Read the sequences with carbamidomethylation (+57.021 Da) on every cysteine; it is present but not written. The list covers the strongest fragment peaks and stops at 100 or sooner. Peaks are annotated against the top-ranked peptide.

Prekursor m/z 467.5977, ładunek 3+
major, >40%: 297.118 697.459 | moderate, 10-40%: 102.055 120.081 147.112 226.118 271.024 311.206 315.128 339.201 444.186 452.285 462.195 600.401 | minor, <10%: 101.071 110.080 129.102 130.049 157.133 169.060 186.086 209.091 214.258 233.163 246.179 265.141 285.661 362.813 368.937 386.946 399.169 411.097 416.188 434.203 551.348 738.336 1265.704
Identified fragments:
ion	m/z
imm Q	101.071
a1	102.055
imm F	120.081
y1-H2O	129.102
y1	147.112
b2-H2O	169.060
int. GQ	186.086
int. PGA	226.118
y2	246.179
b3-H2O	297.118
b3	315.128
int. PGAL	339.201
a4	434.203
b4-H2O	444.186
int. PGALI	452.285
b4	462.195
int. PGALIV	551.348
y6	600.401
y7	697.459
What it could be:
1) EGQFIEPGALIVK [confident]
Modified residues: none
Chemical formula: C65H105N15O19
Calculated monoisotopic mass: 1399.7711 Da
Mass error: +0.1 ppm
Share of listed intensity explained: 78%
Cleavages seen: 6 of 12
Protein's organism: Paramecium tetraurelia
Precursor neutral mass: 1399.771 Da
Residues the ladder does not order: E1-Q3, I5-E6, G8-I11

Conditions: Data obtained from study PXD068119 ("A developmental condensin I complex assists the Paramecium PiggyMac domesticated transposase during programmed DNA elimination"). Organism(s): Paramecium tetraurelia. The study asks how the Paramecium PiggyMac (Pgm) domesticated transposase and its PgmL partners are targeted during programmed DNA elimination. Proximity labelling proteomes of Pgm and PgmL4a revealed condensin I subunits, and immunoprecipitations of a developmental condensin tested its physical links to the cleavage machinery. Protein cleavage by trypsin. Analysis was carried out on timsTOF Pro 2.